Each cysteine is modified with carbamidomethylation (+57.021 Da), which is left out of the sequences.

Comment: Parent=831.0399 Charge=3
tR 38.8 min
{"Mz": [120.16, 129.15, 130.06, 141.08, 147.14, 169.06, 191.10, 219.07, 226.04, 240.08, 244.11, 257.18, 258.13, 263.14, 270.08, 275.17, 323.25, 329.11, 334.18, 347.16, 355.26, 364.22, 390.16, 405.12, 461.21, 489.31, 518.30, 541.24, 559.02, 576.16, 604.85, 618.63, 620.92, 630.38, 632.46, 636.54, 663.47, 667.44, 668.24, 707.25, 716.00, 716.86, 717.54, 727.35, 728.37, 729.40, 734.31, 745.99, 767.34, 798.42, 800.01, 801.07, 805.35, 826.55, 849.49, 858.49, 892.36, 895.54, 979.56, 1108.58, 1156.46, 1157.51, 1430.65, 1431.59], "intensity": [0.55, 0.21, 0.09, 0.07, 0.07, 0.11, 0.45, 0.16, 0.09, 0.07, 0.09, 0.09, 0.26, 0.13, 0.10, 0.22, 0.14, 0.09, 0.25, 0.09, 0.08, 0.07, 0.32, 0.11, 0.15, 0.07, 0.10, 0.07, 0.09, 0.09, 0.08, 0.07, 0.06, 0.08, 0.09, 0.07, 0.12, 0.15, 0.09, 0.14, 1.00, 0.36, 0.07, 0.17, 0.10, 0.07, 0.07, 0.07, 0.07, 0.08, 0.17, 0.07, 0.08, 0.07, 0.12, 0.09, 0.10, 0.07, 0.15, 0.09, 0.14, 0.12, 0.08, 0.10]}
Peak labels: 147.14 is y1 +K | 275.17 is y2 +Q | 390.16 is y3 +D | 461.21 is y4 +A | 518.30 is y5 +G | 734.31 is y7 +SE | 805.35 is y8 +A | 892.36 is y9 +S | 1108.58 is y11 +ES | 618.63 is y12^2 +K | 667.44 is y13^2 +P | 1430.65 is y14 +P | 716.00 is y14^2 | 800.01 is y16^2 +PA | 849.49 is y17^2 +V | 219.07 is b2 +AF | 334.18 is b3 +D | 405.12 is b4 +A | 257.18 is y2-H2O | 258.13 is y2-NH3 | 630.38 is y6-NH3 | 191.10 is a2 | 120.16 is Imm-F
Peptide: AFDACNDVPAPPKESSASEGADQK, 99%
Formula: C103H159N29O41S
Calculated monoisotopic mass: 2490.0969 Da
Error: +0.4 ppm
Bond coverage: 17 of 23
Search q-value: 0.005
Neutral mass: 2490.098 Da
Cleavage: one end was not made by the enzyme
Residues whose order the peaks leave open: A1-F2, C5-D7, P9-A10, E14-S15, S18-E19

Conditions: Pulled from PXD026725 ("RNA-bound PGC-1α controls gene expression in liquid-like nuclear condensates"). This sample is of Mus musculus origin. The digestion used trypsin. Fragments were measured at unit resolution, so match them within 0.5 m/z.